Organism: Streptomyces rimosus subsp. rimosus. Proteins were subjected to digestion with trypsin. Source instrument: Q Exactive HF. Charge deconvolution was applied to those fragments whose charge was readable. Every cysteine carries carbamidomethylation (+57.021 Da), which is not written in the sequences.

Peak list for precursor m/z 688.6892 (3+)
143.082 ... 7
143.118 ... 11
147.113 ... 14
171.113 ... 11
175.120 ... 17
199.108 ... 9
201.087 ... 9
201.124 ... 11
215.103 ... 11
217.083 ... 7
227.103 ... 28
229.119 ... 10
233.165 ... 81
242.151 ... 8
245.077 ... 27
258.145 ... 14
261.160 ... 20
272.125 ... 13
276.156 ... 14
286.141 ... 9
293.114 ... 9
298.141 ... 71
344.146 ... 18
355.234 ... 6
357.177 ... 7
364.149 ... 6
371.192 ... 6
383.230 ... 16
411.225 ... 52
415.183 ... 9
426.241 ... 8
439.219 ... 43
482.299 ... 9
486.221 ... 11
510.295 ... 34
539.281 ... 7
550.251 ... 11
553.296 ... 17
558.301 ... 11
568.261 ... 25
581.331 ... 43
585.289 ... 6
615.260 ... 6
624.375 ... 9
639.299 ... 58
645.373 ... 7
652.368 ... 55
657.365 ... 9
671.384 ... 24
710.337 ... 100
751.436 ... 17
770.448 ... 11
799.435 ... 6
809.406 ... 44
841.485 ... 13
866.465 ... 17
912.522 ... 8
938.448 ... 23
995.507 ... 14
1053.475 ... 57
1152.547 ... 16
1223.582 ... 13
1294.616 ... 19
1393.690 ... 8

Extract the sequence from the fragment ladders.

The uncharged mass of the precursor at m/z 688.6892 (3+) is 2063.046 Da.

For the y series, read from the C-terminus and start from water plus a proton (19.018):
y1 147.113: +128.095 = K
y2 276.156: +129.043 = E
y3 439.219: +163.063 = Y
y4 568.261: +129.042 = E
y5 639.299: +71.038 = A
y6 710.337: +71.038 = A
y7 809.406: +99.069 = V
y8 938.448: +129.042 = E
y9 1053.475: +115.027 = D
y10 1152.547: +99.072 = V
y11 1223.582: +71.035 = A
y12 1294.616: +71.034 = A
y13 1393.690: +99.074 = V
Between the last y ion and the whole peptide (MH+): 670.36 = a gap, left open

b ladder, starting at 1.007 for a proton, read from the N-terminus:
b2 261.160: +260.153 = a gap (could be F + L/I, in either order)
b? 671.384: +410.224 = a gap, left open
b? 770.448: +99.064 = V
b? 841.485: +71.037 = A
b? 912.522: +71.037 = A

That gives [260.153][410.224]VAAVDEVAAEYEK; these steps do not settle the rest.

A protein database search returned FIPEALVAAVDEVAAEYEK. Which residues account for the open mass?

FI weighs 260.152, for the gap of 260.153.
PEAL weighs 410.217, for the gap of 410.224.
Calculated mass 2063.046 Da; observed 2063.046 Da.

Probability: 99%
Interpreted peaks:
m/z 143.082: internal-AA
m/z 143.118: internal-VA-CO
m/z 147.113: y1
m/z 171.113: internal-VA
m/z 199.108: internal-PE-CO
m/z 201.087: internal-EA
m/z 201.124: internal-EV-CO
m/z 215.103: internal-VD
m/z 217.083: internal-DE-CO
m/z 227.103: internal-PE
m/z 229.119: internal-EV
m/z 233.165: a2
m/z 242.151: internal-VAA
m/z 245.077: internal-DE
m/z 258.145: y2-H2O
m/z 261.160: b2
m/z 272.125: internal-AAE
m/z 276.156: y2
m/z 286.141: internal-AVD
m/z 293.114: internal-EY
m/z 298.141: internal-PEA
m/z 344.146: internal-VDE
m/z 355.234: internal-ALVA
m/z 357.177: internal-AAVD
m/z 364.149: internal-AEY
m/z 371.192: internal-EVAA
m/z 411.225: internal-IPEA
m/z 415.183: internal-AVDE
m/z 439.219: y3
m/z 510.295: internal-PEALV
m/z 550.251: y4-H2O
m/z 568.261: y4
m/z 581.331: internal-PEALVA
m/z 639.299: y5
m/z 671.384: b6
m/z 710.337: y6
m/z 770.448: b7
m/z 809.406: y7
m/z 841.485: b8
m/z 912.522: b9
m/z 938.448: y8
m/z 1053.475: y9
m/z 1152.547: y10
m/z 1223.582: y11
m/z 1294.616: y12
m/z 1393.690: y13